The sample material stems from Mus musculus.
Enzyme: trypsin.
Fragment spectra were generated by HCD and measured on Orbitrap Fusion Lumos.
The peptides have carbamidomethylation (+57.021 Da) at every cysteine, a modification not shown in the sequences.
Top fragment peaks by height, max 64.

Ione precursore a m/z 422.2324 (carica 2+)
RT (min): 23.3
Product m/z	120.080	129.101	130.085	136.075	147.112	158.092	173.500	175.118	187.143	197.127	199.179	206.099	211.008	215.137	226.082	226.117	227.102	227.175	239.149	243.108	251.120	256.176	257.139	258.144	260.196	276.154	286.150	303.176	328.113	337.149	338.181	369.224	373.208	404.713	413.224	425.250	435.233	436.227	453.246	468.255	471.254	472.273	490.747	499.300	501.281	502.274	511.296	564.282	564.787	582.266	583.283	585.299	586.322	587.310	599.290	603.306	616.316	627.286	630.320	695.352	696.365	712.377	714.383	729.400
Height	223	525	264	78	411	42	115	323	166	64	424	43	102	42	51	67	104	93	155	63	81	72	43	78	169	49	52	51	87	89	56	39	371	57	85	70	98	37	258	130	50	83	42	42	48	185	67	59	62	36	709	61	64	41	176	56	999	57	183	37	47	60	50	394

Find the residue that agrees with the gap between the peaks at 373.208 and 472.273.
Spacing 99.065 -> valine (V), residue mass 99.068.

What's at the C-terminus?
Lysine, i.e. K.

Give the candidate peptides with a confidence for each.
KENVPEK
Estimated confidence: probable
Other candidates: n/a

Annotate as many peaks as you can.
147.112 [y1] | 276.154 [y2] | 373.208 [y3] | 472.273 [y4] | 586.322 [y5] | 258.144 [b2] | 471.254 [b4] | 129.101 [y1-H2O] | 130.085 [y1-NH3] | 453.246 [b4-H2O] | 413.224 [precursor-H2O 2+]

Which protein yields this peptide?
N-myc-interactor (Nmi, O35309), residues 62 to 68.

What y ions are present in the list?
y1, y2, y3, y4 and y5.

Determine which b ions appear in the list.
b2 and b4.

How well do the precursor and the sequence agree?
Against the calculated m/z of 422.2322, the error is +0.6 ppm.